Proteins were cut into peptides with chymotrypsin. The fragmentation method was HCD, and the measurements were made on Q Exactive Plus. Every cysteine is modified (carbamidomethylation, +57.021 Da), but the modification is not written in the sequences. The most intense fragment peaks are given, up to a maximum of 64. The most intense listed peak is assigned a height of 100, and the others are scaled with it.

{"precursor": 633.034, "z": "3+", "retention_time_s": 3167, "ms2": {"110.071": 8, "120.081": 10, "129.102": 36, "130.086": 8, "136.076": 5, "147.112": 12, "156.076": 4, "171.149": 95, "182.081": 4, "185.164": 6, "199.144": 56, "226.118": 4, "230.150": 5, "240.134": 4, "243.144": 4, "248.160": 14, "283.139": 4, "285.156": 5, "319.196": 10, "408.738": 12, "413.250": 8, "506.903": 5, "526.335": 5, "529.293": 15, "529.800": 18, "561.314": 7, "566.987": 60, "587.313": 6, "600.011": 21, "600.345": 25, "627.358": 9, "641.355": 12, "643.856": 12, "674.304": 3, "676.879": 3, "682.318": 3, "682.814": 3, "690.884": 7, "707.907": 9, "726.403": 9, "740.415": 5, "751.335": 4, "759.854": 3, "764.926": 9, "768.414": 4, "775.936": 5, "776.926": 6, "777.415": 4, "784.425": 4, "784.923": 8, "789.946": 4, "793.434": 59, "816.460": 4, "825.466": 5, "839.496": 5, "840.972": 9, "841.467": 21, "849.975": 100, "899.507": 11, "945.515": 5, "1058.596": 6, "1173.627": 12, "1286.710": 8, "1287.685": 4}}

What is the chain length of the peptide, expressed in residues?
It contains 17 residues.

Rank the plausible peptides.
VVLGNKIDLENRQVATK (prob. 0.99)

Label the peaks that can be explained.
y1-H2O: 129.102
y1-NH3: 130.086
y1: 147.112
a2: 171.149
b2: 199.144
y2-H2O: 230.150
internal-NK: 243.144
y2: 248.160
internal-LGN: 285.156
y3: 319.196
y7++: 408.738
internal-LGNK: 413.250
y5-NH3: 529.293
y9++: 529.800
y15+++: 566.987
y10++: 587.313
y16+++: 600.011
y16+++ M+1: 600.345
parent-NH3+++: 627.358
y11++: 643.856
y12++: 707.907
b13++: 740.415
y13++: 764.926
y14-H2O++: 784.425
y14-NH3++: 784.923
b14++: 789.946
y14++: 793.434
y7: 816.460
b15++: 825.466
b8: 839.496
y15-H2O++: 840.972
y15-NH3++: 841.467
y15++: 849.975
y16++: 899.507
y8: 945.515
y9: 1058.596
y10: 1173.627
y11: 1286.710